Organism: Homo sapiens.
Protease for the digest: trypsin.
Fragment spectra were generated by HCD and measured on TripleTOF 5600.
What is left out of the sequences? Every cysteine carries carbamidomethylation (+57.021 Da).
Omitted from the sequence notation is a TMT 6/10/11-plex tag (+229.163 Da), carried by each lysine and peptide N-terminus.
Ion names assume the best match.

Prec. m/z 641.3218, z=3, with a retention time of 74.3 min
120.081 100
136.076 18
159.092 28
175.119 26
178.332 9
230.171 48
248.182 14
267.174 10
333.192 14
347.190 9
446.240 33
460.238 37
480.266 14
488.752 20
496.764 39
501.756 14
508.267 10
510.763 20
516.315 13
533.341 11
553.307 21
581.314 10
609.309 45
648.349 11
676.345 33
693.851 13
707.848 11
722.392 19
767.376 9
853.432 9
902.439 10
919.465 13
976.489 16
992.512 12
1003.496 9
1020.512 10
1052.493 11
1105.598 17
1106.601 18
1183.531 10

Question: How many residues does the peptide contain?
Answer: The peptide has 12 residues.

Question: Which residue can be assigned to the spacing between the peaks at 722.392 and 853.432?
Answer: Observed difference: 131.040. Matching residue: methionine (M). Residue mass: 131.040.

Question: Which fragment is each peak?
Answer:
* 175.119 = y1
* 508.267 = y3
* 480.266 = b2
* 609.309 = b3
* 722.392 = b4
* 853.432 = b5
* 707.848 = b9++
* 1052.493 = y7-NH3
* 1183.531 = y8-NH3
* 581.314 = a3
* 120.081 = imm F
* 136.076 = imm Y
* 159.092 = imm W
* 230.171 = tag ion

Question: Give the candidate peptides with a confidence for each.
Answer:
1) SYEIMFREEFWR (prob. 99%)

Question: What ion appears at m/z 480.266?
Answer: m/z: 480.266 | Ion: b2 | Description: the first 2 residues (SY), charge 1+

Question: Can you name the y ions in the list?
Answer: y1 and y3.

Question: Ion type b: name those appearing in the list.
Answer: b2, b3, b4, b5 and b9.

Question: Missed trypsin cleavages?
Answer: 1, on the C-terminal side of R7.